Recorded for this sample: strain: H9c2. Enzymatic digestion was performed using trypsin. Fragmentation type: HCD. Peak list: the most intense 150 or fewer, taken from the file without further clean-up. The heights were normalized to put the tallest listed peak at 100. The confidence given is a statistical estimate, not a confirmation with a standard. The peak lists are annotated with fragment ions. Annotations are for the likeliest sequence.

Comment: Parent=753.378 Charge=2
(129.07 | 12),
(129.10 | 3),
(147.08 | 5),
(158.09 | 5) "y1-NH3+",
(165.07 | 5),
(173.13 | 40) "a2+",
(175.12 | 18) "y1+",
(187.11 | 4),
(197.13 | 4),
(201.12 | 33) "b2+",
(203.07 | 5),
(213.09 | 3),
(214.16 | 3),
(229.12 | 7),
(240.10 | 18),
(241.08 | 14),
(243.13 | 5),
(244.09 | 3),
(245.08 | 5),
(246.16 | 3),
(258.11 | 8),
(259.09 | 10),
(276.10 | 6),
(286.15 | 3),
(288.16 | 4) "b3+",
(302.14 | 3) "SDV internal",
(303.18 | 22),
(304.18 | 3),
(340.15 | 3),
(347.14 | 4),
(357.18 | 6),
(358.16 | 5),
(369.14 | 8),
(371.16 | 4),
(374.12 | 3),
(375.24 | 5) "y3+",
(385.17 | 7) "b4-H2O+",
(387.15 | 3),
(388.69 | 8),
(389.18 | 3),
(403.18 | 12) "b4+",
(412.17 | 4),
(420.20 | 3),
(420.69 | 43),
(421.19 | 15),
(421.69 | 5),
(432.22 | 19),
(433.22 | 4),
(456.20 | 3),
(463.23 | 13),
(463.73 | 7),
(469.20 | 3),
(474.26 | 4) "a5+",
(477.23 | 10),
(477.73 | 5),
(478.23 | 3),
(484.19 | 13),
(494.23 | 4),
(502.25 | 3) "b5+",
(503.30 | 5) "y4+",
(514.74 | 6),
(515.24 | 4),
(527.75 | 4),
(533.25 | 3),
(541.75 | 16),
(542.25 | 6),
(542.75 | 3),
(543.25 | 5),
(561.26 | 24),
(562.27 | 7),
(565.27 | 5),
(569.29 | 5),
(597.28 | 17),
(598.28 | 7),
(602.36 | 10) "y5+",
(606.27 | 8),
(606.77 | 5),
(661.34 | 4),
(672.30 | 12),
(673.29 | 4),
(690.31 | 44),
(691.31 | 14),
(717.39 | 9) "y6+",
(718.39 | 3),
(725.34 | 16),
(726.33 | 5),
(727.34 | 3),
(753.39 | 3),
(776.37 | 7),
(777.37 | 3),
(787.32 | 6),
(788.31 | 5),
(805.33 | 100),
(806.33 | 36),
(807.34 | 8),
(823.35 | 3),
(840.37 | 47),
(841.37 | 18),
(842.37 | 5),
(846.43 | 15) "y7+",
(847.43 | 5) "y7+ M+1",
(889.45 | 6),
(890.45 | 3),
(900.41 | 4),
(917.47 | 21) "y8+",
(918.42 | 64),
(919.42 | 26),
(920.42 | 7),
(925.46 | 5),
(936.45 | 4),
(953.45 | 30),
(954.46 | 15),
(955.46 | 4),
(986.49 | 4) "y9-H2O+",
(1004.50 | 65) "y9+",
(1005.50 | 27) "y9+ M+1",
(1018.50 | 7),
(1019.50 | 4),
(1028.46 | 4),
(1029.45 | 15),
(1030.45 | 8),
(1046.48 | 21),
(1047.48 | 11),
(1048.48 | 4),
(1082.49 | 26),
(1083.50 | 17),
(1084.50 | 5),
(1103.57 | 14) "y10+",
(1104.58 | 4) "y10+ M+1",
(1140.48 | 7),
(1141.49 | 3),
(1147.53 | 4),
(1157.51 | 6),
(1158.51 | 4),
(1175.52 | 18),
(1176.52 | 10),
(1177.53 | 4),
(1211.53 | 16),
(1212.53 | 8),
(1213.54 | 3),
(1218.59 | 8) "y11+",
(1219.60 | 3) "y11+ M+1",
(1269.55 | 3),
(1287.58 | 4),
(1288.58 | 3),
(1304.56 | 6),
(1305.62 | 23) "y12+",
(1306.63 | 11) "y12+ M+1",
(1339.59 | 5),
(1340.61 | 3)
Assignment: SLSDVSAEDVQSLR
Reliability: near certain, 99%
Mods: none
Molecular formula: C61H104N18O26
Intensity explained: 23%
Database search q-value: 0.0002
Observed mass: 1504.741 Da